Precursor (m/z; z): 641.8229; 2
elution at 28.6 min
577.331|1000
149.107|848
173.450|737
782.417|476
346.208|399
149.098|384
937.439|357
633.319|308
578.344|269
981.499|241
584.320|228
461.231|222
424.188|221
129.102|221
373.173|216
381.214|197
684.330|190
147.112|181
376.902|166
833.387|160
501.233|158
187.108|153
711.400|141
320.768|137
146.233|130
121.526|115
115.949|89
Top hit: DK(+58.01)AQAHIDAGAK
Confidence in the match: 75%
Could also be: none
Precursor neutral mass: 1281.631 Da
Assignments: 129.102: y1-H2O+; 147.112: y1+; 346.208: y4+; 373.173: b3+; 461.231: y5+; 501.233: b4+; 584.320: y11++; 633.319: prec-NH3++; 782.417: y8+; 937.439: b8+; 981.499: y10+

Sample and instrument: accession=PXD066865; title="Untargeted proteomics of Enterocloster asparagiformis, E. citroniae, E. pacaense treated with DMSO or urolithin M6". Anaerobic cultures treated 4 h with 50 µM urolithin M6 or DMSO; cells pelleted, PBS-washed, sonicated in Tris/NaCl lysis buffer with protease inhibitors; soluble proteins analysed by untargeted LC-MS/MS on an Orbitrap Fusion. Recorded for this sample: material: cell lysate; treatment: vehicle (DMSO); time: 4 h. Peptides were produced with trypsin as the protease. Run on Orbitrap Fusion.